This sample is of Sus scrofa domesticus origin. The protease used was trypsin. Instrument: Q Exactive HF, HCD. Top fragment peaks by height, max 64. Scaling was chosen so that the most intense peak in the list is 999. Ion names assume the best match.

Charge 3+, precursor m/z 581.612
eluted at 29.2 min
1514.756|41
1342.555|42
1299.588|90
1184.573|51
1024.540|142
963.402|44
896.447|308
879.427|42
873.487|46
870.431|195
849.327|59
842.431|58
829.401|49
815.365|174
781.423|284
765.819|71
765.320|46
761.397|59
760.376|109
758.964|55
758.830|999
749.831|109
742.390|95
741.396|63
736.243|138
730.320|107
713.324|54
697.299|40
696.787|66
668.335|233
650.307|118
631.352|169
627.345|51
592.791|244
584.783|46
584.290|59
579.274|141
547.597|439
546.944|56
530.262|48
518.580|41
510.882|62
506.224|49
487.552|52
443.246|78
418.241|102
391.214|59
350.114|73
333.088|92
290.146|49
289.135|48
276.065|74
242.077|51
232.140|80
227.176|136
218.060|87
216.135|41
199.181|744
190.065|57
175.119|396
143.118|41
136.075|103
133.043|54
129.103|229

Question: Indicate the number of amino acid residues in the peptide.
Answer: Number of residues: 14.

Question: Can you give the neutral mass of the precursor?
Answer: First m/z − 1.00728, then × 3: 1741.814 Da.

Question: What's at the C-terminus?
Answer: Arginine (R).

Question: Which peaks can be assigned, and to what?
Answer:
immonium C(cam) 133.043
immonium Y 136.075
y1 175.119
internal-GC[Carbamidomethyl]-CO 190.065
a2 199.181
internal-GC[Carbamidomethyl] 218.060
b2 227.176
internal-C[Carbamidomethyl]D 276.065
internal-C[Carbamidomethyl]K 289.135
y2 290.146
internal-GC[Carbamidomethyl]D 333.088
y6 2+ 391.214
y3 418.241
y12 3+ 506.224
y9 2+ 592.791
y10 2+ 650.307
y5 668.335
y11 2+ 730.320
y12-H2O 2+ 749.831
y12 2+ 758.830
y6 781.423
y13 2+ 815.365
y7-NH3 879.427
y7 896.447
y8 1024.540
y9 1184.573
y10 1299.588

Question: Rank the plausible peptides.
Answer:
1. LIGC[Carbamidomethyl]DC[Carbamidomethyl]KDLSYKDR	0.99